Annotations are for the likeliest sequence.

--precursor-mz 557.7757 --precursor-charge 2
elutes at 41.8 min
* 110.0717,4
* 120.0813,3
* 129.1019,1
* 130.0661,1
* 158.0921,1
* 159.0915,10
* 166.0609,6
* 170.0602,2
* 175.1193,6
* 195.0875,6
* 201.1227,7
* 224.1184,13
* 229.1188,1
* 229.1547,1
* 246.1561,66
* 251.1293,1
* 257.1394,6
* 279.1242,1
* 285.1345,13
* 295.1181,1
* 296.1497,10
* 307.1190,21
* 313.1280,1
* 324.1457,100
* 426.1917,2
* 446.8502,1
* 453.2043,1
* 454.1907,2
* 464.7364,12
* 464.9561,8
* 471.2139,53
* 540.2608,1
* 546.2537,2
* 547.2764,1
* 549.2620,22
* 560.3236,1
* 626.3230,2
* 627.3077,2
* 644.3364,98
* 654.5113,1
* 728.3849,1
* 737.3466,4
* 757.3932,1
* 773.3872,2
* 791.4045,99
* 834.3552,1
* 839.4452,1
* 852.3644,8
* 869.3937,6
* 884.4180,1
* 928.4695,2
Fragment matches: y(1)+ +R (175.1193) | y(2)+ +A (246.1561) | y(6)+ (644.3364) | y(7)+ +F (791.4045) | y(8)+ +H (928.4695) | y(8)++ (464.7364) | b(2)+ +WH (324.1457) | b(3)+ +F (471.2139) | b(7)+ (869.3937) | y(1)-NH3+ (158.0921) | y(6)-H2O+ (626.3230) | y(6)-NH3+ (627.3077) | y(7)-H2O+ (773.3872) | b(3)-H2O+ (453.2043) | b(7)-H2O++ (426.1917) | a(2)+ (296.1497) | precursor-NH3++ (549.2620) | internal HF-CO (257.1394) | internal HF (285.1345) | H immonium (110.0717) | F immonium (120.0813) | W immonium (159.0915)
Proposed peptides:
#1 WHFPVSDAR (secure, 99%)
Error: +1.1 ppm
Share of listed intensity explained: 84%
Source protein: Homeobox protein MOX-1 (MEOX1, P50221)
Organism: Homo sapiens

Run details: Organism: Homo sapiens. Fragmentation by HCD.